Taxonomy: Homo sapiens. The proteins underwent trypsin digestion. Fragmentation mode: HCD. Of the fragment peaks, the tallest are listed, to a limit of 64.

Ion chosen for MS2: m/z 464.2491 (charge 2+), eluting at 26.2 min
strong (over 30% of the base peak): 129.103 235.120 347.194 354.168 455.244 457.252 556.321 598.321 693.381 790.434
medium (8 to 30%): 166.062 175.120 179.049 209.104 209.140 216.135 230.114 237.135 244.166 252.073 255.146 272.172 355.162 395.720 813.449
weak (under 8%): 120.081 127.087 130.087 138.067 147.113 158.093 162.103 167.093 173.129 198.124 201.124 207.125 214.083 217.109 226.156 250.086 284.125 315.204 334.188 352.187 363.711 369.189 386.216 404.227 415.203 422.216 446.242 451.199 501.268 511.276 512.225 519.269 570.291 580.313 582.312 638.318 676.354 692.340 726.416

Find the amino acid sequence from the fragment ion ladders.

The precursor is at m/z 464.2491, its charge is 2+, and its neutral mass is 926.484 Da.

The y series is read from the C-terminus and starts from water plus a proton (19.018):
y1 175.120: +156.102 = R
y2 272.172: +97.052 = P
y3 386.216: +114.044 = N
y4 457.252: +71.036 = A
y5 556.321: +99.069 = V
y6 693.381: +137.060 = H
y7 790.434: +97.053 = P
From the final y ion to the full peptide (MH+): 137.06 = H

The peptide in the match is HPHVANPR, at 926.483 Da by calculation.

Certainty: high
Assignments: 175.120 -> y1, 272.172 -> y2, 386.216 -> y3, 457.252 -> y4, 556.321 -> y5, 693.381 -> y6, 347.194 -> y6++, 790.434 -> y7, 395.720 -> y7++, 235.120 -> b2, 158.093 -> y1-NH3, 255.146 -> y2-NH3, 369.189 -> y3-NH3, 676.354 -> y6-NH3, 217.109 -> b2-H2O, 354.168 -> b3-H2O, 638.318 -> b6-H2O, 207.125 -> a2, 455.244 -> p-H2O++, 209.140 -> HV-CO internal, 237.135 -> HV internal, 334.188 -> PHV internal, 422.216 -> HVAN internal, 519.269 -> PHVAN internal